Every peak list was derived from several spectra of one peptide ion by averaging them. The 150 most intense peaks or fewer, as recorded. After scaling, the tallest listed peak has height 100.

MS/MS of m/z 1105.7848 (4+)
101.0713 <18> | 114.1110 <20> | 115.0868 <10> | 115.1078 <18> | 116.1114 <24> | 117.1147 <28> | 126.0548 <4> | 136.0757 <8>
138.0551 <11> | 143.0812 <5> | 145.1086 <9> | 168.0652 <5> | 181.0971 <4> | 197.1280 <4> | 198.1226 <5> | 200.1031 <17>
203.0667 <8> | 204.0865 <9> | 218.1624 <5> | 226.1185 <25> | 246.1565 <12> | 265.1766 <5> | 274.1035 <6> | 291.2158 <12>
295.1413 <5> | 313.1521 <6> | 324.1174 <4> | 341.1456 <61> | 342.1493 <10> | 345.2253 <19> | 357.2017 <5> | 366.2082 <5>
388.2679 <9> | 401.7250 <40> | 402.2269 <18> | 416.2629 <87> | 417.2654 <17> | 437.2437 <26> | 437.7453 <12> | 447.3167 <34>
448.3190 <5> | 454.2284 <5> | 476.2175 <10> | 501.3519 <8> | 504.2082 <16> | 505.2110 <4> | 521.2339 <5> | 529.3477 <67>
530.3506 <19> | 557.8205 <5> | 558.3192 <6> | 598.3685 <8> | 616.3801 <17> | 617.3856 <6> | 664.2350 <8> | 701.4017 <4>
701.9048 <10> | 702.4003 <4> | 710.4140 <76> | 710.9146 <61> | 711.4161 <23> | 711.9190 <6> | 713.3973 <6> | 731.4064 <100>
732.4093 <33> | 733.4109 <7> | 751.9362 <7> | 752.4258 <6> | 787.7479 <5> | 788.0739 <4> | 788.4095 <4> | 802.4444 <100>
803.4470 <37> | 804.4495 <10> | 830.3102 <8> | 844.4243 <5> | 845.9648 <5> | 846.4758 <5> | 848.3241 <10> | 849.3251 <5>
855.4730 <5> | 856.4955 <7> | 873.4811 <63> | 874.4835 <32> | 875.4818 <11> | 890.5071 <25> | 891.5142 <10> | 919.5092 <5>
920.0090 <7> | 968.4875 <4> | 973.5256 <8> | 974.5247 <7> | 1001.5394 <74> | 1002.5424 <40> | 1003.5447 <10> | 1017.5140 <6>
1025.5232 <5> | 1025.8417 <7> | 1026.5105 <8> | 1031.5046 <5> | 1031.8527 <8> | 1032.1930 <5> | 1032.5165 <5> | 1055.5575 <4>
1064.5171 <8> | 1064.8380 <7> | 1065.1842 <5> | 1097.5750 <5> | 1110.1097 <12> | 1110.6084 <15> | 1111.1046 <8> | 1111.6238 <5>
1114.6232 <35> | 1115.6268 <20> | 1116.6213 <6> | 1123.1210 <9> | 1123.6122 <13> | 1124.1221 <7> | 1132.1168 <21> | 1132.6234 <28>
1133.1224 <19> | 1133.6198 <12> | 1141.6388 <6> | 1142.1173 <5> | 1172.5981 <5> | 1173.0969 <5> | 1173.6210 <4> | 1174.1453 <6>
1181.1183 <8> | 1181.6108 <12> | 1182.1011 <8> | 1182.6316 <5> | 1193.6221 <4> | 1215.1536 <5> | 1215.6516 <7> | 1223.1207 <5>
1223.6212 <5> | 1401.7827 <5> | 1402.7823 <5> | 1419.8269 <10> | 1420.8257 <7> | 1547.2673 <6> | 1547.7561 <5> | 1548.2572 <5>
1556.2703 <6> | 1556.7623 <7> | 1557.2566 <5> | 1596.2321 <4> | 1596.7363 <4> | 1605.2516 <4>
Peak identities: 101.0713 imm Q, 114.1110 reporter ion, 115.0868 int AA-CO, 115.1078 reporter ion, 116.1114 reporter ion, 117.1147 reporter ion, 136.0757 imm Y, 143.0812 int AA, 145.1086 intact tag, 198.1226 int PQ-CO, 200.1031 int AQ, 203.0667 int SD, 218.1624 a1, 226.1185 int PQ, 246.1565 b1, 274.1035 int SDA, 291.2158 y1, 313.1521 int PGGT, 341.1456 int PQD, 342.1493 int PQD 13C, 345.2253 b2, 388.2679 a3, 416.2629 b3, 417.2654 b3 13C, 447.3167 y2, 448.3190 y2 13C, 454.2284 int LPQD, 501.3519 a4, 504.2082 int PQDY, 505.2110 int PQDY 13C, 529.3477 b4, 530.3506 b4 13C, 598.3685 b5-H2O, 616.3801 b5, 617.3856 b5 13C, 664.2350 int PQDYC[Carbamidomethyl], 701.9048 y11-NH3++, 702.4003 y11-NH3++ 13C, 710.4140 y11++, 710.9146 y11++ 13C, 711.4161 y11++ 13C2, 711.9190 y11++ 13C3, 713.3973 b6-H2O, 731.4064 b6, 732.4093 b6 13C, 733.4109 b6 13C2, 751.9362 y12-H3PO4++, 752.4258 y12-H3PO4++ 13C, 787.7479 y20+++, 788.0739 y20+++ 13C, 788.4095 y20+++ 13C2, 802.4444 b7, 803.4470 b7 13C, 804.4495 b7 13C2, 845.9648 y14-H3PO4++, 846.4758 y14-H3PO4++ 13C, 855.4730 b8-H2O, 873.4811 b8, 874.4835 b8 13C, 875.4818 b8 13C2, 919.5092 y15-H3PO4++, 920.0090 y15-H3PO4++ 13C, 968.4875 y15++, 1001.5394 b9, 1002.5424 b9 13C, 1003.5447 b9 13C2, 1114.6232 b10, 1115.6268 b10 13C, 1116.6213 b10 13C2, 1132.1168 y20-H3PO4++, 1132.6234 y20-H3PO4++ 13C, 1133.1224 y20-H3PO4++ 13C2, 1133.6198 y20-H3PO4++ 13C3, 1172.5981 y20-NH3++, 1173.0969 y20-NH3++ 13C, 1181.1183 y20++, 1181.6108 y20++ 13C, 1182.1011 y20++ 13C2, 1402.7823 y11-NH3, 1419.8269 y11, 1420.8257 y11 13C, 1596.2321 y26-H2O++, 1596.7363 y26-H2O++ 13C
Rank 1: [iTRAQ4plex]-TVAISDAAQLPQDYC[Carbamidomethyl]TT[Phospho]PGGTLFSTT[Phospho]PGGTRIIYDRK[iTRAQ4plex]
Confidence in the match: about even
Could also be: [iTRAQ4plex]-TVAISDAAQLPQDYC[Carbamidomethyl]T[Phospho]TPGGTLFSTT[Phospho]PGGTRIIYDRK[iTRAQ4plex], less likely; [iTRAQ4plex]-TVAISDAAQLPQDY[Phospho]C[Carbamidomethyl]TTPGGTLFSTT[Phospho]PGGTRIIYDRK[iTRAQ4plex], less likely; [iTRAQ4plex]-TVAISDAAQLPQDYC[Carbamidomethyl]TT[Phospho]PGGTLFS[Phospho]TTPGGTRIIYDRK[iTRAQ4plex], less likely
From protein: Eukaryotic translation initiation factor 4E-binding protein 2 (Eif4ebp2, P70445)
Position in protein: 21-57
Protein's organism: Mus musculus

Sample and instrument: Taxonomy: Mus musculus. Fragmentation = HCD.